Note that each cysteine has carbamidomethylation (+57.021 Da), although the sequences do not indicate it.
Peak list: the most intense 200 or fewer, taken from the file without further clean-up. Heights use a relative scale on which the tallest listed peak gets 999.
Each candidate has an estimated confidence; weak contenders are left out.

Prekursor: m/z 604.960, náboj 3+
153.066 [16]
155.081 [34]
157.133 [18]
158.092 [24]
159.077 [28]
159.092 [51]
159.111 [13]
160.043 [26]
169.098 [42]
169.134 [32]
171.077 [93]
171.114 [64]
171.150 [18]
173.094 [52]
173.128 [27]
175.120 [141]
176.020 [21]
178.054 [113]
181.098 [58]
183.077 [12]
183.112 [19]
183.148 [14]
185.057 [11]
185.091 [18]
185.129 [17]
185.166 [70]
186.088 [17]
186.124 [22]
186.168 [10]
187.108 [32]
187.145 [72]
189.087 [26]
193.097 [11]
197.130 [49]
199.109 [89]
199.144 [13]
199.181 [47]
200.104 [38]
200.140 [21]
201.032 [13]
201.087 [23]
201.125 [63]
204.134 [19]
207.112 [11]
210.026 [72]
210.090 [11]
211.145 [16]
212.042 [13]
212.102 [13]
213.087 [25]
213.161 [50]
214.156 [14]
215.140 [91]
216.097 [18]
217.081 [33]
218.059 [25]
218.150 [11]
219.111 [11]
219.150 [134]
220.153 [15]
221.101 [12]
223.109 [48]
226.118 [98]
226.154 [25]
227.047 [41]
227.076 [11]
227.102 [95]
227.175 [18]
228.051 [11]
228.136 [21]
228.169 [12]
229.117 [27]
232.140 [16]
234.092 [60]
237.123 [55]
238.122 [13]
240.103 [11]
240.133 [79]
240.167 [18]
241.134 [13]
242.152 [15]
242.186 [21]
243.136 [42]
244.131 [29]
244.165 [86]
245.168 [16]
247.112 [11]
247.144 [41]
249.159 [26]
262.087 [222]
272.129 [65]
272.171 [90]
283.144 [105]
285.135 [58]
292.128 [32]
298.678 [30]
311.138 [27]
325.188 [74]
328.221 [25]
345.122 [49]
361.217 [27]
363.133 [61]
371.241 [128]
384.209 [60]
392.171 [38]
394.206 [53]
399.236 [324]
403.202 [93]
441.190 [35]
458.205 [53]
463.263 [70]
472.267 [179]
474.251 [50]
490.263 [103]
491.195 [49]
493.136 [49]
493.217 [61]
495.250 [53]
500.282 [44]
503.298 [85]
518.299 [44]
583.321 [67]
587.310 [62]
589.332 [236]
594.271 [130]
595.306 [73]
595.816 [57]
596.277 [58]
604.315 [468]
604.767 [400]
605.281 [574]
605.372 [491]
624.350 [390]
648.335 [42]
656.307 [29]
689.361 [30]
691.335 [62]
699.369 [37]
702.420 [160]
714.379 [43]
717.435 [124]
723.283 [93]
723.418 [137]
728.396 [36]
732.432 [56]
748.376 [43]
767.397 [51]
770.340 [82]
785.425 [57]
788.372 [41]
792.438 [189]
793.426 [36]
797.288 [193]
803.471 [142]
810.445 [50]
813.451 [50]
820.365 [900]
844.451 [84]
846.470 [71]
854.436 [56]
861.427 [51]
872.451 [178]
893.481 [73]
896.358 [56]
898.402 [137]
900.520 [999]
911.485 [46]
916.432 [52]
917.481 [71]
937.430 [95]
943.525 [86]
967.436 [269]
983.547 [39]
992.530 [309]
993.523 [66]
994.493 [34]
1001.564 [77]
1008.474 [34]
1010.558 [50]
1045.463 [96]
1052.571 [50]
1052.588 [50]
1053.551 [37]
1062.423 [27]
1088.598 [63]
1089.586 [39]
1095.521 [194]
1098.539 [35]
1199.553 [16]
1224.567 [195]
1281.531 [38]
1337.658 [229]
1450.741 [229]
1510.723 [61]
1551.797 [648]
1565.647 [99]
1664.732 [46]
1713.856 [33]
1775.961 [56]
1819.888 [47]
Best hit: TCTLLEKFPETTGCR (confidence 99%)
PTMs: only the fixed ones | Chemical formula: C76H125N21O26S2 | Calculated mass: 1811.8546 Da | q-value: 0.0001 | Protein: Aspartyl/asparaginyl beta-hydroxylase (ASPH, Q12797) | Taxon: Homo sapiens | Order taken from the database: T1-C2, P9-E10, G13-C14
Ions assigned: [(175.120, "y1"), (392.171, "y3"), (493.217, "y4"), (247.112, "y4^2"), (594.271, "y5"), (820.365, "y7"), (967.436, "y8"), (1095.521, "y9"), (1224.567, "y10"), (1337.658, "y11"), (1450.741, "y12"), (1551.797, "y13"), (262.087, "b2"), (363.133, "b3"), (158.092, "y1-NH3"), (767.397, "y13-H2O^2"), (345.122, "b3-H2O"), (458.205, "b4-H2O"), (234.092, "a2"), (518.299, "internal LEKF")]

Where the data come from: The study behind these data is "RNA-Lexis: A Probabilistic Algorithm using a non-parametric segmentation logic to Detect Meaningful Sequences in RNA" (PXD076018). The sample was taken from Homo sapiens. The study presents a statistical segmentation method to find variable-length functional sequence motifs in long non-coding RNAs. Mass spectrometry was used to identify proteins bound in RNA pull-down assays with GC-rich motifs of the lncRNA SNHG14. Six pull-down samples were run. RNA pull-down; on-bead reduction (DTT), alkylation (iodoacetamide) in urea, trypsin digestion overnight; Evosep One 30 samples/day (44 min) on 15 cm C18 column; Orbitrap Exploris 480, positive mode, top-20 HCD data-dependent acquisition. The peptides come from proteins digested with trypsin. The spectra were recorded on Orbitrap Exploris 480. The peak lists were processed by MaxQuant, which moves fragments of known charge to their 1+ m/z.